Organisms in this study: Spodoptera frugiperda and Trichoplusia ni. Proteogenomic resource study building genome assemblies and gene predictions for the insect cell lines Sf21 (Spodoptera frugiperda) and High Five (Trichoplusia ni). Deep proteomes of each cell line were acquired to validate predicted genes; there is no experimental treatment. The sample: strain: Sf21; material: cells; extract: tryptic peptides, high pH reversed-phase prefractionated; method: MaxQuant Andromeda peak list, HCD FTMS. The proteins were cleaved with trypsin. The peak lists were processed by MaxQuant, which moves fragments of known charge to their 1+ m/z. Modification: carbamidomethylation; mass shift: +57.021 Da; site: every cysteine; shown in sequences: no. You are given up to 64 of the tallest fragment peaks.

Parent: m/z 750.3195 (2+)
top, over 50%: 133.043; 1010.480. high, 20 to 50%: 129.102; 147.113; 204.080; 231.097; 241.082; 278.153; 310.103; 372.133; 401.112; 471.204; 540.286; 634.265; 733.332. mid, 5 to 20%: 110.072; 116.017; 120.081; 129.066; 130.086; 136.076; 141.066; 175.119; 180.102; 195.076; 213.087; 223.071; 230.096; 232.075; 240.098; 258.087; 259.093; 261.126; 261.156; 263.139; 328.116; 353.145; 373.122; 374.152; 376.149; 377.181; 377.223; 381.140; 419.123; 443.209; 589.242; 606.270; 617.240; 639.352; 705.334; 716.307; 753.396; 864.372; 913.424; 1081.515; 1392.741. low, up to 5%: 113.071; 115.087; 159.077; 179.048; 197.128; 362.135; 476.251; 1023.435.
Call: EECAPCNVYVMK
Confidence: secure, 99%
PTMs: only the fixed ones
Formula: C62H98N16O21S3
Theoretical neutral mass: 1498.6255 Da
Precursor mass error: -0.7 ppm
Backbone bonds with an ion: 10 of 11
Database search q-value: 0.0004
Peak assignments: y_1-18 at 129.102, y_1-17 at 130.086, Imm-C(cam) at 133.043, Imm-Y at 136.076, y_1 at 147.113, internal CA-28 at 204.080, a_2 at 231.097, internal CA at 232.075, b_2-18 at 241.082, b_2 at 259.093, y_2-17 at 261.126, internal VY at 263.139, y_2 at 278.153, internal PCN at 372.133, internal CNV at 374.152, internal NVY at 377.181, y_3 at 377.223, b_3-18 at 401.112, b_3 at 419.123, internal PCNV at 471.204, internal NVYV at 476.251, y_4 at 540.286, internal PCNVY at 634.265, y_5 at 639.352, internal PCNVYV at 733.332, y_6 at 753.396, y_7 at 913.424, y_8 at 1010.480, y_9 at 1081.515